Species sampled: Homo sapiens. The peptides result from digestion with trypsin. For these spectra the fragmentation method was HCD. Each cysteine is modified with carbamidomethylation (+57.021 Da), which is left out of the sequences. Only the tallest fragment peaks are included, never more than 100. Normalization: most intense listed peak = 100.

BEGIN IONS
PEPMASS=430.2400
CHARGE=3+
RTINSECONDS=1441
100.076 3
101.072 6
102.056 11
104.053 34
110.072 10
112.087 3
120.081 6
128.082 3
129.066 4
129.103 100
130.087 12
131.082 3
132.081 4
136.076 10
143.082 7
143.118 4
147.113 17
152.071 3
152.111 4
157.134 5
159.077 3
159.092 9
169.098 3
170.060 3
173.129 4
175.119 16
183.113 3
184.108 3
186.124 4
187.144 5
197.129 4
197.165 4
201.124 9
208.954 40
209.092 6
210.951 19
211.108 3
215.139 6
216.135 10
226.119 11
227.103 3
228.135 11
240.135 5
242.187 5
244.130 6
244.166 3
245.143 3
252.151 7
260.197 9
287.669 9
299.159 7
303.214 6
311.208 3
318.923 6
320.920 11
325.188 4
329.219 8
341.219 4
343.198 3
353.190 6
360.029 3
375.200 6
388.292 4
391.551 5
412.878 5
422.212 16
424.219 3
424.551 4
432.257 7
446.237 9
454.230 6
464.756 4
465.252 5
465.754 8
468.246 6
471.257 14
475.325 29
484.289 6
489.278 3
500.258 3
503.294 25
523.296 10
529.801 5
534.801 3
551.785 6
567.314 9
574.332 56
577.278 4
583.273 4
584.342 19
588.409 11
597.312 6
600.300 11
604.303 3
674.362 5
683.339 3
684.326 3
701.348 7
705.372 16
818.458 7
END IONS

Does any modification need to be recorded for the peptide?
None to report.

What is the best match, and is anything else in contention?
DKVQLMAAERK, high, 99%

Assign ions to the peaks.
imm(Q)	101.07
imm(E)	102.06
imm(M)	104.05
imm(R-NH3)	112.09
y1-H2O	129.10
y1-NH3	130.09
y1	147.11
y2++	152.11
a2	216.14
b2-H2O	226.12
b2-NH3	227.10
b2	244.13
y4++	252.15
y5++	287.67
y2	303.21
b3-H2O	325.19
int VQL	341.22
b3	343.20
y6++	353.19
y3	432.26
b4-NH3	454.23
y8-H2O++	464.76
y8-NH3++	465.25
b4	471.26
y4	503.29
y9++	523.30
b5-NH3	567.31
y5	574.33
b5	584.34
y6	705.37
y7	818.46

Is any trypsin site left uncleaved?
2, located after K2 and R10.

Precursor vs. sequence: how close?
The calculated m/z equals 430.2396; accordingly, the error equals +1.0 ppm.

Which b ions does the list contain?
b2, b3, b4 and b5.

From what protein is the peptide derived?
E3 ubiquitin-protein ligase BRE1B (RNF40, O75150), residues 685 to 695.